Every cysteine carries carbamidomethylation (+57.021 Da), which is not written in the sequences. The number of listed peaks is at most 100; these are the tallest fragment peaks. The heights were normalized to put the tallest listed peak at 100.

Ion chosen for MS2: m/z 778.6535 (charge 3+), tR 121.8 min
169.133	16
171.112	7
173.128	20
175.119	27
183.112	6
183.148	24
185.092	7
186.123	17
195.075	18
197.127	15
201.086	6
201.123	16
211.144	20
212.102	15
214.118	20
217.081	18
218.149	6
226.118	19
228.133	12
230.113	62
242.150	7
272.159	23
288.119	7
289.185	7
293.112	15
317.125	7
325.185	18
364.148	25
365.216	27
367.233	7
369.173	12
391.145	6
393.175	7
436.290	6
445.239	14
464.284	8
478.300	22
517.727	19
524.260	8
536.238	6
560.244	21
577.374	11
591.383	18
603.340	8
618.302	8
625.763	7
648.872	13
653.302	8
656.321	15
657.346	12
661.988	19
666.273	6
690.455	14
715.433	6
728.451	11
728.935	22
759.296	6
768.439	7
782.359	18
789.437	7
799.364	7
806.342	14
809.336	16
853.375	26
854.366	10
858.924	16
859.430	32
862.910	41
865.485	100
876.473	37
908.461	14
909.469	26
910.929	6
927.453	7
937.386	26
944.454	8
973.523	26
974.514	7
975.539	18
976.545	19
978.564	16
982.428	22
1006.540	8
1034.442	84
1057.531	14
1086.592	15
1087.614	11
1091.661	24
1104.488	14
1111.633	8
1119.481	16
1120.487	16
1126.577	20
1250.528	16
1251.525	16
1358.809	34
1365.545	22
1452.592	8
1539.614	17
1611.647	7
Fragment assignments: y1 175.12, b2-H2O 212.10, b2 230.11, b3 393.18, y3 524.26, y8 2+ 560.24, y9 2+ 625.76, y4 653.30, y6 853.38, y7 982.43, y8 1119.48, y8 iso1 1120.49, y9 1250.53, y9 iso1 1251.53, y10 1365.55, y11 1452.59, y12 1539.61
Proposed peptide: TQYEAMASSN(deam)MHEAEEWYR
Confidence in the match: 98%
Calculated mass: 2332.9365 Da | Precursor error: +0.9 ppm | Backbone bonds with an ion: 12 of 18 | From protein: Glial fibrillary acidic protein (GFAP, A0A1D5QDR4) | Residues: 240-258 | Order taken from the database: T1-Q2, E4-A7, A14-E15, W17-Y18

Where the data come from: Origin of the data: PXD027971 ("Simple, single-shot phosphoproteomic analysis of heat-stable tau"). Organisms in this study: Macaca mulatta and Rattus norvegicus. The sample: material: dorsolateral prefrontal cortex; time: 28.6 years of age; age group: aged; extract: heat-stable fraction, total lysate (unenriched). The protease here was trypsin. MS instrument: Q Exactive.